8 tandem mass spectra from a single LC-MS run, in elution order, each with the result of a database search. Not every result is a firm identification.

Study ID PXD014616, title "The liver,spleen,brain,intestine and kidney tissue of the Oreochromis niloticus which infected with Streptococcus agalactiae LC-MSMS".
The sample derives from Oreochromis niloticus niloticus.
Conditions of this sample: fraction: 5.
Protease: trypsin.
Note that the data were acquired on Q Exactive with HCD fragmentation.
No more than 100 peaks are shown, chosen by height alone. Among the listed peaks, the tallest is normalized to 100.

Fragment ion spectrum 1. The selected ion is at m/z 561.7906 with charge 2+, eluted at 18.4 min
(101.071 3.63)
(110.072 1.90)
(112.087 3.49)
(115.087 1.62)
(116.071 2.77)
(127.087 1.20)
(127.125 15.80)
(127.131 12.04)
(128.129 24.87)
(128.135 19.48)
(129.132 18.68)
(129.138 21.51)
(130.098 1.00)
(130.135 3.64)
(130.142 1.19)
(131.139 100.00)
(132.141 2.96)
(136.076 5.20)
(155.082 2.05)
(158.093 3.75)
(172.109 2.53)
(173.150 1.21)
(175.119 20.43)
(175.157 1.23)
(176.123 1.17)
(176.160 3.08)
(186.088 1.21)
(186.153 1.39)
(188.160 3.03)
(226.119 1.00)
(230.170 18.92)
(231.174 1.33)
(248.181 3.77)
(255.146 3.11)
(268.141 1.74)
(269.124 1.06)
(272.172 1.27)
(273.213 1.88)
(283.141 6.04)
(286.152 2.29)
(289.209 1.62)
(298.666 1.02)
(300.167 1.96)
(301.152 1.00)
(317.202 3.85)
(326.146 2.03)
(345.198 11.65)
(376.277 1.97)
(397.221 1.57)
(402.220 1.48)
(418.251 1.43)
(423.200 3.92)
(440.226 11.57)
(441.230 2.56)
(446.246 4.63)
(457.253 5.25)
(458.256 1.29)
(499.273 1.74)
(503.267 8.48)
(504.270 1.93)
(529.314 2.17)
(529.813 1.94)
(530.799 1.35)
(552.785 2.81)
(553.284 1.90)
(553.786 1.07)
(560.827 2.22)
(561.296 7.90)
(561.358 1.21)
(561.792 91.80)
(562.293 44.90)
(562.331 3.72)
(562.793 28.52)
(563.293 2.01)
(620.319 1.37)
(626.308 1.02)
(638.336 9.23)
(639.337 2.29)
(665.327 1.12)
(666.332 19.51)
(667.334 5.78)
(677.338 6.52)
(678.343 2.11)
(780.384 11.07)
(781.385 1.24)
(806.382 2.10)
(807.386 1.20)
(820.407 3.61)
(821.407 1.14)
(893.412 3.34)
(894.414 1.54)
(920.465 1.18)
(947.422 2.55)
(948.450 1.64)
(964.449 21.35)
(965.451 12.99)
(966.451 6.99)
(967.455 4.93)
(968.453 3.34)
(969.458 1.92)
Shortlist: {"[+229.1629]-SEGYPGQR": "very strong, 99%"}
Peak identities:
101.071 → Imm-Q
112.087 → Imm-R-NH3
127.125 → reporter ion
127.131 → reporter ion
128.129 → reporter ion
128.135 → reporter ion
129.132 → reporter ion
129.138 → reporter ion
130.135 → reporter ion
130.142 → reporter ion
131.139 → reporter ion
132.141 → reporter ion 13C
136.076 → Imm-Y
158.093 → y1-NH3
175.119 → y1
176.123 → y1 13C
230.170 → tag ion
231.174 → tag ion 13C
283.141 → internal PGQ
286.152 → y2-NH3
289.209 → a1
317.202 → b1
418.251 → a2
440.226 → y4-NH3
441.230 → y4-NH3 13C
446.246 → b2
457.253 → y4
458.256 → y4 13C
503.267 → b3
504.270 → b3 13C
552.785 → prec-H2O++
553.284 → prec-H2O++ 13C
553.786 → prec-H2O++ 13C2
561.792 → prec++
562.293 → prec++ 13C
562.793 → prec++ 13C2
563.293 → prec++ 13C3
620.319 → y5
638.336 → a4
639.337 → a4 13C
666.332 → b4
667.334 → b4 13C
677.338 → y6
678.343 → y6 13C
806.382 → y7
807.386 → y7 13C
820.407 → b6
821.407 → b6 13C

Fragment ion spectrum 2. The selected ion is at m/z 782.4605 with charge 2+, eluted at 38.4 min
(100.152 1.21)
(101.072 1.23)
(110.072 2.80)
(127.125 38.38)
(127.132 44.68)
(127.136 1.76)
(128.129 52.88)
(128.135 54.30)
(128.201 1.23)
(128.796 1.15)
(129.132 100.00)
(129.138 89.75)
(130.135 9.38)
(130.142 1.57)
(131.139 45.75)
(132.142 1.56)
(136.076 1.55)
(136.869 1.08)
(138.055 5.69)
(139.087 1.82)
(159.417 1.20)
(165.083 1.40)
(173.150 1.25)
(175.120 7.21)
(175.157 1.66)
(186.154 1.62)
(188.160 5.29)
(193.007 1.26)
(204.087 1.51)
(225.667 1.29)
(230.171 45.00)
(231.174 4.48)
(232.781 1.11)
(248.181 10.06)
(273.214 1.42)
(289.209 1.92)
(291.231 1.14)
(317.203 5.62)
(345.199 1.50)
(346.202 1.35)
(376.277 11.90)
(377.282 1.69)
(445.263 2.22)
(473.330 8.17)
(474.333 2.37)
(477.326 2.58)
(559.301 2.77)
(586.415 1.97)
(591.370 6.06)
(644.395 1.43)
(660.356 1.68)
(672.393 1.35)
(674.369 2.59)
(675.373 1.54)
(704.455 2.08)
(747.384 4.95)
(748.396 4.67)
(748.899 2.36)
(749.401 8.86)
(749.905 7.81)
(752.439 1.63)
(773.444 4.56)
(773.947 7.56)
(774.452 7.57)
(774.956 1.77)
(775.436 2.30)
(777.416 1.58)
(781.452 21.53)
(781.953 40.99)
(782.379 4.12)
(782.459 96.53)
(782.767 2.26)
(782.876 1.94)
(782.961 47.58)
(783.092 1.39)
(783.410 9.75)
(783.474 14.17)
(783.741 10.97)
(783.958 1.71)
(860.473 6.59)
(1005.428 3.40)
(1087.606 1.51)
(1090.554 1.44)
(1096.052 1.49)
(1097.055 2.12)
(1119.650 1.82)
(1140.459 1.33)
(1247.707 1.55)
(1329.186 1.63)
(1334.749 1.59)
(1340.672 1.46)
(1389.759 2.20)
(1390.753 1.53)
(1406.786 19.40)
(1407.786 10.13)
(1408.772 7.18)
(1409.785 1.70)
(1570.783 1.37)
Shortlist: {"[+229.1629]-SQNTSLLNTK[+229.1629]": "moderate, 70%", "[+229.1629]-SQNTSLINTK[+229.1629]": "very weak, 25%"}
Leucine and isoleucine cannot be told apart here.
Peak identities under the best match:
101.072 → Imm-Q
127.125 → reporter ion
127.132 → reporter ion
127.136 → reporter ion
128.129 → reporter ion
128.135 → reporter ion
129.132 → reporter ion
129.138 → reporter ion
130.135 → reporter ion
130.142 → reporter ion
131.139 → reporter ion
132.142 → reporter ion 13C
230.171 → tag ion
231.174 → tag ion 13C
289.209 → a1
317.203 → b1
376.277 → y1
377.282 → y1 13C
445.263 → b2
477.326 → y2
559.301 → b3
591.370 → y3
660.356 → b4
704.455 → y4
747.384 → b5
773.947 → prec-NH3++
774.452 → prec-NH3++ 13C
774.956 → prec-NH3++ 13C2
782.459 → prec++
782.961 → prec++ 13C
860.473 → b6
1087.606 → b8
1119.650 → y8
1247.707 → y9

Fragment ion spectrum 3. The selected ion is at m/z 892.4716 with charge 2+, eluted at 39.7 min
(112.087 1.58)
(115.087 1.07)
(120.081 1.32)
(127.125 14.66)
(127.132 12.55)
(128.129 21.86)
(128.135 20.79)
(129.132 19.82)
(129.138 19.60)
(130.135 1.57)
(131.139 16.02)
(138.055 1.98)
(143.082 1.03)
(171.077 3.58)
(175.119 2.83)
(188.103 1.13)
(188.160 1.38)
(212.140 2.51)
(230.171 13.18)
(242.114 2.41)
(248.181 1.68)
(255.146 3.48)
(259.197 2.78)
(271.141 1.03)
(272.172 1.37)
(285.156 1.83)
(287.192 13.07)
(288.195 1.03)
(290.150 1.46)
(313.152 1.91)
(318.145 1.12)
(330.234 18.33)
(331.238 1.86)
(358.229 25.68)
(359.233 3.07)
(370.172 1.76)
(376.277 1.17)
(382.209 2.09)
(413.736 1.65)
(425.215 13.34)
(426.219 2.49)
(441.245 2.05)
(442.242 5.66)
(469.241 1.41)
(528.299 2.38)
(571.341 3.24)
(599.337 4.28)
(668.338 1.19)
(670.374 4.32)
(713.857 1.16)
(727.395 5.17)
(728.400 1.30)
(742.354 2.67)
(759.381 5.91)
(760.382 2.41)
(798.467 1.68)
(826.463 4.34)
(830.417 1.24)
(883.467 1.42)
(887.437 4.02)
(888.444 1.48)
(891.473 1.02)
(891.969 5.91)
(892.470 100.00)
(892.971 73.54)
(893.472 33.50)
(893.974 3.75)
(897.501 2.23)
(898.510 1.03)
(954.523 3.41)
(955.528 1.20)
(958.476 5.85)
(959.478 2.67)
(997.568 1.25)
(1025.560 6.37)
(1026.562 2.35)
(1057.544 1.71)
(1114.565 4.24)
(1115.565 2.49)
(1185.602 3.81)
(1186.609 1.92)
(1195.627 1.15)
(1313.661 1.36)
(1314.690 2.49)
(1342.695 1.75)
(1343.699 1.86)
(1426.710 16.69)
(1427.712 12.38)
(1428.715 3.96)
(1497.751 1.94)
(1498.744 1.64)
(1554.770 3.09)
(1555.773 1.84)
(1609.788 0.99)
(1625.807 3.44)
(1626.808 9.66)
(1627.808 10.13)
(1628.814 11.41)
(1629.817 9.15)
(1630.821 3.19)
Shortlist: {"[+229.1629]-GAP[+15.9949]GAAGVAGAP[+15.9949]GFP[+15.9949]GPR": "moderate, 75%", "none of these": "very weak, 25%"}
Peak identities:
112.087 → Imm-R-NH3
115.087 → internal AA-CO
120.081 → Imm-F
127.125 → reporter ion
127.132 → reporter ion
128.129 → reporter ion
128.135 → reporter ion
129.132 → reporter ion
129.138 → reporter ion
130.135 → reporter ion
131.139 → reporter ion
143.082 → internal AA
171.077 → internal P[+15.9949]G
175.119 → y1
230.171 → tag ion
242.114 → internal AP[+15.9949]G
255.146 → y2-NH3
259.197 → a1
272.172 → y2
285.156 → internal GVAG
287.192 → b1
288.195 → b1 13C
313.152 → internal AP[+15.9949]GA
318.145 → internal P[+15.9949]GF
330.234 → a2
331.238 → a2 13C
358.229 → b2
359.233 → b2 13C
370.172 → internal P[+15.9949]GAAG
425.215 → y4-NH3
426.219 → y4-NH3 13C
442.242 → y4
469.241 → internal P[+15.9949]GAAGV
528.299 → b4
571.341 → a5
599.337 → b5
670.374 → b6
713.857 → y16++
727.395 → b7
728.400 → b7 13C
742.354 → y7-NH3
759.381 → y7
760.382 → y7 13C
798.467 → a8
826.463 → b8
830.417 → y8
883.467 → prec-H2O++
887.437 → y9
888.444 → y9 13C
892.470 → prec++
892.971 → prec++ 13C
893.472 → prec++ 13C2
893.974 → prec++ 13C3
897.501 → b9
898.510 → b9 13C
954.523 → b10
955.528 → b10 13C
958.476 → y10
959.478 → y10 13C
997.568 → a11
1025.560 → b11
1026.562 → b11 13C
1057.544 → y11
1114.565 → y12
1115.565 → y12 13C
1185.602 → y13
1186.609 → y13 13C
1195.627 → b13
1313.661 → y15
1342.695 → b14
1343.699 → b14 13C
1426.710 → y16
1427.712 → y16 13C
1428.715 → y16 13C2
1497.751 → y17
1498.744 → y17 13C

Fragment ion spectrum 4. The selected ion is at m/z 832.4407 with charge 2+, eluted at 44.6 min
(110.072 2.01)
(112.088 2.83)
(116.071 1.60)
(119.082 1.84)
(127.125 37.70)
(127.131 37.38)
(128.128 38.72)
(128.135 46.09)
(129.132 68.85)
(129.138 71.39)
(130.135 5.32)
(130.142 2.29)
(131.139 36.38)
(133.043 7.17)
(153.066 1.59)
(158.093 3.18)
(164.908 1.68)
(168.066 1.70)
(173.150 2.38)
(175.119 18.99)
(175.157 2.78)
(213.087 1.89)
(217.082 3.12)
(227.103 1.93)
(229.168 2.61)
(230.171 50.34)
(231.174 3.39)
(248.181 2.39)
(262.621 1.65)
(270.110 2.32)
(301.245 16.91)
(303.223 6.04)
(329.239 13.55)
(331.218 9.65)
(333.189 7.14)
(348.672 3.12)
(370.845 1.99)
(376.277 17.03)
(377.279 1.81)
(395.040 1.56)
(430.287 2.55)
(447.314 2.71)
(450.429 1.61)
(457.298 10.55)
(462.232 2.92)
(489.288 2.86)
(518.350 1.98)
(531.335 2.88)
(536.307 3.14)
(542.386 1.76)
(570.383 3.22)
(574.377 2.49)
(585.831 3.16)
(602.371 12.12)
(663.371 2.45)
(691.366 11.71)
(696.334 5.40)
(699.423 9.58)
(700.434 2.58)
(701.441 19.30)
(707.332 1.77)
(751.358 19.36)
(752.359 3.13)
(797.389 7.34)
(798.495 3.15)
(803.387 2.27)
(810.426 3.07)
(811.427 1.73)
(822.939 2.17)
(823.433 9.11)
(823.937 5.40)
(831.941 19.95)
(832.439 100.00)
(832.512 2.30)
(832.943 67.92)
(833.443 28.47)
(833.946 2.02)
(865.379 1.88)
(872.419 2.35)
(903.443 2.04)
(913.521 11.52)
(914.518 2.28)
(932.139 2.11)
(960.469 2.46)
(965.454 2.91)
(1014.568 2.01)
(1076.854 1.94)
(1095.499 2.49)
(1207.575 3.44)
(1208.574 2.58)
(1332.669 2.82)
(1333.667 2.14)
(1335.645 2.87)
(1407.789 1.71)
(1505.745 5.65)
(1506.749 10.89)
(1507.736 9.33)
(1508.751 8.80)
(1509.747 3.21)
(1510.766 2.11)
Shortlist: {"[+229.1629]-VQLEVDTTSESAR": "very strong, 99%"}
Peak identities:
112.088 → Imm-R-NH3
127.125 → reporter ion
127.131 → reporter ion
128.128 → reporter ion
128.135 → reporter ion
129.132 → reporter ion
129.138 → reporter ion
130.135 → reporter ion
130.142 → reporter ion
131.139 → reporter ion
158.093 → y1-NH3
175.119 → y1
230.171 → tag ion
231.174 → tag ion 13C
301.245 → a1
329.239 → b1
333.189 → y3
457.298 → b2
462.232 → y4
542.386 → a3
570.383 → b3
699.423 → b4
751.358 → y7
752.359 → y7 13C
798.495 → b5
823.433 → prec-H2O++
823.937 → prec-H2O++ 13C
832.439 → prec++
832.943 → prec++ 13C
833.443 → prec++ 13C2
833.946 → prec++ 13C3
913.521 → b6
914.518 → b6 13C
965.454 → y9
1014.568 → b7
1207.575 → y11
1208.574 → y11 13C
1335.645 → y12

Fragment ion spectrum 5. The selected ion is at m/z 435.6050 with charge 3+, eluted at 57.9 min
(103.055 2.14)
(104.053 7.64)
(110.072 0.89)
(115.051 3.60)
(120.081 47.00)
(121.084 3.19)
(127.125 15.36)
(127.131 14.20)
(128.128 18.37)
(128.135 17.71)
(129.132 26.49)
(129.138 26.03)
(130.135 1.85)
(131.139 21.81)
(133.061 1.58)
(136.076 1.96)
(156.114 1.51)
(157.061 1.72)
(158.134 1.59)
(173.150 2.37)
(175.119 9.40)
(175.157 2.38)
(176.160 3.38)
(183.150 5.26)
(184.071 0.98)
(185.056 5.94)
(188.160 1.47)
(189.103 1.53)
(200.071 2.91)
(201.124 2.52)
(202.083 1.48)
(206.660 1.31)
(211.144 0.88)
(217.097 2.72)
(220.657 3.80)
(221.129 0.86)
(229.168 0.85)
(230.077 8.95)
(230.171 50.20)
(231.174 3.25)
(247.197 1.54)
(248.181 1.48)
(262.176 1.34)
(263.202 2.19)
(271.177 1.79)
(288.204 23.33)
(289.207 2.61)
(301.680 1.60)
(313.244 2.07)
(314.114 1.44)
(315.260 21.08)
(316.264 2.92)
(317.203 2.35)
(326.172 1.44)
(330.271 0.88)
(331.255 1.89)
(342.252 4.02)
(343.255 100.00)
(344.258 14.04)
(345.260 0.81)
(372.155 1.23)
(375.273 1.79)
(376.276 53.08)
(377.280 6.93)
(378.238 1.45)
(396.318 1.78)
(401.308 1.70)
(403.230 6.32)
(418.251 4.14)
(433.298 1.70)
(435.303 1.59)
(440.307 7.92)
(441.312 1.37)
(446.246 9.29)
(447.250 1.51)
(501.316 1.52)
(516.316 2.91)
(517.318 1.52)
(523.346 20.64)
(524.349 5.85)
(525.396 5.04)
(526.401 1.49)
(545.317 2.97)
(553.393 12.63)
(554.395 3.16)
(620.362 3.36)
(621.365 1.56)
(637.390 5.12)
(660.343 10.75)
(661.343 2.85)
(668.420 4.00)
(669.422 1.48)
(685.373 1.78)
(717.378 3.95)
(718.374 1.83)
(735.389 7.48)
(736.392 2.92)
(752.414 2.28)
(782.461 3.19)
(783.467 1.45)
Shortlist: {"[+229.1629]-IPIN[+0.9840]NFK[+229.1629]": "very strong, 99%"}
Peak identities:
120.081 → Imm-F
121.084 → Imm-F 13C
127.125 → reporter ion
127.131 → reporter ion
128.128 → reporter ion
128.135 → reporter ion
129.132 → reporter ion
129.138 → reporter ion
130.135 → reporter ion
131.139 → reporter ion
183.150 → internal PI-CO
202.083 → internal N[+0.9840]N-CO
211.144 → internal PI
230.077 → internal N[+0.9840]N
230.171 → tag ion
231.174 → tag ion 13C
262.176 → y2++
315.260 → a1
316.264 → a1 13C
326.172 → internal PIN[+0.9840]
343.255 → b1
344.258 → b1 13C
345.260 → b1 13C2
376.276 → y1
377.280 → y1 13C
440.307 → b2
441.312 → b2 13C
523.346 → y2
524.349 → y2 13C
525.396 → a3
526.401 → a3 13C
553.393 → b3
554.395 → b3 13C
620.362 → y3-NH3
621.365 → y3-NH3 13C
637.390 → y3
668.420 → b4
669.422 → b4 13C
735.389 → y4-NH3
736.392 → y4-NH3 13C
752.414 → y4
782.461 → b5
783.467 → b5 13C

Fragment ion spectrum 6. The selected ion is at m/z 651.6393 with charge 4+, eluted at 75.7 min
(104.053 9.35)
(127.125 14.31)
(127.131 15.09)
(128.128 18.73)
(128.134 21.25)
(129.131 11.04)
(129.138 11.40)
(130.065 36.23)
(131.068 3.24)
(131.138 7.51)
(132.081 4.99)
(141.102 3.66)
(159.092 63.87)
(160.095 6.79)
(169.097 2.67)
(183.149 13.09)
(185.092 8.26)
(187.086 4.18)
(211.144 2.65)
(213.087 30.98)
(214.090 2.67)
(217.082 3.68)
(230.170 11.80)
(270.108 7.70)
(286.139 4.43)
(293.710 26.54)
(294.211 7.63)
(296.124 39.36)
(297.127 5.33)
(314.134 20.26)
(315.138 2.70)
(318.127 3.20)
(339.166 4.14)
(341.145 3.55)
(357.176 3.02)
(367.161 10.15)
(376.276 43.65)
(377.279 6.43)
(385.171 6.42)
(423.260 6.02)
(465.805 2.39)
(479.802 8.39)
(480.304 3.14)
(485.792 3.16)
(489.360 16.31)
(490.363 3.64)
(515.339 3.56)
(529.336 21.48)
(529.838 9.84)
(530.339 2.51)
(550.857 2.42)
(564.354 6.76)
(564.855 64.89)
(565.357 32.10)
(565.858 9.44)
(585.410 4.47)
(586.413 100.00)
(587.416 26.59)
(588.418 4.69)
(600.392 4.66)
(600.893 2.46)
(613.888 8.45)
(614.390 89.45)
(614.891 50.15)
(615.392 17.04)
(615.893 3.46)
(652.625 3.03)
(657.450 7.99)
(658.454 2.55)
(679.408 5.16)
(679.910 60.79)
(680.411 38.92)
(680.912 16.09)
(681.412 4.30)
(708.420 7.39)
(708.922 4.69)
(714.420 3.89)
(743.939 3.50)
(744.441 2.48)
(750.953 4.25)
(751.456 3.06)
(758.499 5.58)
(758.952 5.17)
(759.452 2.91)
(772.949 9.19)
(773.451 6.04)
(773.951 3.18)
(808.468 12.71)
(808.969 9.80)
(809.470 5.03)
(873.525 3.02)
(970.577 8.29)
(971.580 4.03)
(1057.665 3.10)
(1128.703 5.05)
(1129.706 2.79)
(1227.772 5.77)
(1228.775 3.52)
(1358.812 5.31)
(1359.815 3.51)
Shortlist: {"[+229.1629]-K[+229.1629]EELVAVMW[+15.9949]APDTAPIK[+229.1629] selected as M+2": "moderate, 70%", "[+229.1629]-K[+229.1629]EELVAVMWAP[+15.9949]DTAPIK[+229.1629] selected as M+2": "very weak, 20%"}
The doubt is over which residue is modified.
Peak identities under the best match:
104.053 → Imm-M
127.125 → reporter ion
127.131 → reporter ion
128.128 → reporter ion
128.134 → reporter ion
129.131 → reporter ion
129.138 → reporter ion
131.138 → reporter ion
141.102 → internal AP-CO
159.092 → Imm-W
160.095 → Imm-W 13C
169.097 → internal AP
183.149 → internal PI-CO
185.092 → internal PD-CO
211.144 → internal PI
213.087 → internal PD
214.090 → internal PD 13C
217.082 → internal DT
230.170 → tag ion
293.710 → y3++
294.211 → y3++ 13C
296.124 → internal PDT-H2O
297.127 → internal PDT-H2O 13C
314.134 → internal PDT
315.138 → internal PDT 13C
376.276 → y1
377.279 → y1 13C
385.171 → internal APDT
423.260 → b3++
479.802 → b4++
480.304 → b4++ 13C
485.792 → y7++
489.360 → y2
490.363 → y2 13C
529.336 → b5++
529.838 → b5++ 13C
530.339 → b5++ 13C2
564.855 → b6++
565.357 → b6++ 13C
565.858 → b6++ 13C2
586.413 → y3
587.416 → y3 13C
588.418 → y3 13C2
614.390 → b7++
614.891 → b7++ 13C
615.392 → b7++ 13C2
615.893 → b7++ 13C3
657.450 → y4
658.454 → y4 13C
679.910 → b8++
680.411 → b8++ 13C
680.912 → b8++ 13C2
681.412 → b8++ 13C3
758.499 → y5
873.525 → y6
970.577 → y7
971.580 → y7 13C
1057.665 → b5
1128.703 → b6
1129.706 → b6 13C
1227.772 → b7
1228.775 → b7 13C
1358.812 → b8
1359.815 → b8 13C

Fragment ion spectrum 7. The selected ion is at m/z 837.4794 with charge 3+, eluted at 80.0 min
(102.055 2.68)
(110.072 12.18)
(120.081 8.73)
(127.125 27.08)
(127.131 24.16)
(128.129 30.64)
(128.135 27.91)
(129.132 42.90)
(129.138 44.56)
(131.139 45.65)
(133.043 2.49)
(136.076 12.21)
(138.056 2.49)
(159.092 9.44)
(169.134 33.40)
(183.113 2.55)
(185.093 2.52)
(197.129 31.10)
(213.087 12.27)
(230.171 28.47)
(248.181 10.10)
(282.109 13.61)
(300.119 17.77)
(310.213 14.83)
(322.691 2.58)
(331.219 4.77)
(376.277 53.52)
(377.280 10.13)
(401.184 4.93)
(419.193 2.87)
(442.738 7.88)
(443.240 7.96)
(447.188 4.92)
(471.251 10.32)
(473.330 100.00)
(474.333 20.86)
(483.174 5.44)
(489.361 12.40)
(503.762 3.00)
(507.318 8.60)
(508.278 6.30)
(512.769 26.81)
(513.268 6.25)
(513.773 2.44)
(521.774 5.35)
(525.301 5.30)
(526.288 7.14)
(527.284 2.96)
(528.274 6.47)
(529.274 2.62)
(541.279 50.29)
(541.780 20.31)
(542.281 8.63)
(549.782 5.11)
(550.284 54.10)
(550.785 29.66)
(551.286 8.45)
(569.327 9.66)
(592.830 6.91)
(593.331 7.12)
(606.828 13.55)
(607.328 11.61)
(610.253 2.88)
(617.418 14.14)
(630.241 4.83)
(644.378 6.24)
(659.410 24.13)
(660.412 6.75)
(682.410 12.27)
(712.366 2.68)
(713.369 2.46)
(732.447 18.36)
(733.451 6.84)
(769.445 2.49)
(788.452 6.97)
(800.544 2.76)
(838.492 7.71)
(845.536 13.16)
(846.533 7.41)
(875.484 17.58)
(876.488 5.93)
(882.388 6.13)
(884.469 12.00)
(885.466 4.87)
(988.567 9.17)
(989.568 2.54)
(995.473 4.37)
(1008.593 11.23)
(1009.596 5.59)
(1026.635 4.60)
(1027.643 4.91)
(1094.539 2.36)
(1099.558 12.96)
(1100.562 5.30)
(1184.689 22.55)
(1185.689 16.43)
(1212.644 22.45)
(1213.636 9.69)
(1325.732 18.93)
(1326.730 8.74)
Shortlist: {"[+229.1629]-THTLSDGTGLIPVLSEWPK[+229.1629] selected as M+1": "very strong, 99%"}
Peak identities:
102.055 → Imm-E
110.072 → Imm-H
127.125 → reporter ion
127.131 → reporter ion
128.129 → reporter ion
128.135 → reporter ion
129.132 → reporter ion
129.138 → reporter ion
131.139 → reporter ion
159.092 → Imm-W
169.134 → internal PV-CO
197.129 → internal PV
230.171 → tag ion
310.213 → internal IPV
331.219 → b1
376.277 → y1
377.280 → y1 13C
442.738 → b6++
443.240 → b6++ 13C
471.251 → b7++
473.330 → y2
474.333 → y2 13C
512.769 → b8-H2O++
513.268 → b8-H2O++ 13C
513.773 → b8-H2O++ 13C2
521.774 → b8++
526.288 → internal PVLSE
541.279 → b9-H2O++
541.780 → b9-H2O++ 13C
542.281 → b9-H2O++ 13C2
550.284 → b9++
550.785 → b9++ 13C
551.286 → b9++ 13C2
569.327 → b3
606.828 → b10++
607.328 → b10++ 13C
659.410 → y3
660.412 → y3 13C
682.410 → b4
712.366 → internal PVLSEW
713.369 → internal PVLSEW 13C
769.445 → b5
788.452 → y4
875.484 → y5
876.488 → y5 13C
884.469 → b6
885.466 → b6 13C
988.567 → y6
989.568 → y6 13C
1099.558 → b9
1100.562 → b9 13C
1184.689 → y8
1185.689 → y8 13C
1212.644 → b10
1325.732 → b11
1326.730 → b11 13C

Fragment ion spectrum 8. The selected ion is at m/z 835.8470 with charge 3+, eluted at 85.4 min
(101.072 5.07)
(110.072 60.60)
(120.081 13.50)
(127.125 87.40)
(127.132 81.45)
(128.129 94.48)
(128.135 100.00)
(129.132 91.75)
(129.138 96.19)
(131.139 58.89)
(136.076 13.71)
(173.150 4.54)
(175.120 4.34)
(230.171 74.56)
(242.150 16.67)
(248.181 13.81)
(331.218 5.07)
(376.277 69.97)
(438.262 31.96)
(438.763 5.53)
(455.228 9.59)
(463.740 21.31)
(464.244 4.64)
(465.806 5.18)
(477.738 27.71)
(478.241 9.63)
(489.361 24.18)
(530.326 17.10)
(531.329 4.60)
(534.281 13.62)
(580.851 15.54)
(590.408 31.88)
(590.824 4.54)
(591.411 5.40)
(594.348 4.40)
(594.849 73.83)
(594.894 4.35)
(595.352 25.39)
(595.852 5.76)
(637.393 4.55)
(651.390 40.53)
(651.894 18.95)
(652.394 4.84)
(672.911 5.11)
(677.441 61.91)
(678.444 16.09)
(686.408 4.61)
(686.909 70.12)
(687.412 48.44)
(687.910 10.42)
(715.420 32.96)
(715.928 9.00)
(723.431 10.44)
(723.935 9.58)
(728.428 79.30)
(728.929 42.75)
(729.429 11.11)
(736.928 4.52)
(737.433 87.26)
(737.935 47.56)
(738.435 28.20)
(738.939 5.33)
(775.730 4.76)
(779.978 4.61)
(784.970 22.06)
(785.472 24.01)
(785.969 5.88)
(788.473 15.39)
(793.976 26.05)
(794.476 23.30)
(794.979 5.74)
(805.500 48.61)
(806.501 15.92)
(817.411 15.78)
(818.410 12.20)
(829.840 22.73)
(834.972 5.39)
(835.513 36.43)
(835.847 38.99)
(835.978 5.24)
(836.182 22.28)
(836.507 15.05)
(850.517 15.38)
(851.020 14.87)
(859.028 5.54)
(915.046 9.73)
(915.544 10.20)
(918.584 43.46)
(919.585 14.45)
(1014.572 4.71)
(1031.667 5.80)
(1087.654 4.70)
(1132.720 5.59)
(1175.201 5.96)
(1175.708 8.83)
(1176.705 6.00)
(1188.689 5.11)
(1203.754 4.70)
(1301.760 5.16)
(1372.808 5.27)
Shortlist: {"[+229.1629]-TLK[+229.1629]EEEIATILQSTLK[+229.1629] selected as M+1": "very strong, 99%"}
Peak identities:
101.072 → Imm-Q
127.125 → reporter ion
127.132 → reporter ion
128.129 → reporter ion
128.135 → reporter ion
129.132 → reporter ion
129.138 → reporter ion
131.139 → reporter ion
230.171 → tag ion
242.150 → internal LQ
331.218 → b1
376.277 → y1
465.806 → b4++
489.361 → y2
530.326 → b5++
590.408 → y3
591.411 → y3 13C
594.849 → b6++
595.352 → b6++ 13C
595.852 → b6++ 13C2
651.390 → b7++
651.894 → b7++ 13C
652.394 → b7++ 13C2
677.441 → y4
678.444 → y4 13C
686.909 → b8++
687.412 → b8++ 13C
687.910 → b8++ 13C2
728.428 → b9-H2O++
728.929 → b9-H2O++ 13C
729.429 → b9-H2O++ 13C2
737.433 → b9++
737.935 → b9++ 13C
738.435 → b9++ 13C2
738.939 → b9++ 13C3
784.970 → b10-H2O++
785.472 → b10-H2O++ 13C
785.969 → b10-H2O++ 13C2
788.473 → y5-NH3
793.976 → b10++
794.476 → b10++ 13C
794.979 → b10++ 13C2
805.500 → y5
806.501 → y5 13C
829.840 → prec-NH3+++
835.513 → prec+++
835.847 → prec+++ 13C
836.182 → prec+++ 13C2
850.517 → b11++
851.020 → b11++ 13C
918.584 → y6
919.585 → y6 13C
1031.667 → y7
1087.654 → y15++
1132.720 → y8
1188.689 → b6
1203.754 → y9
1372.808 → b8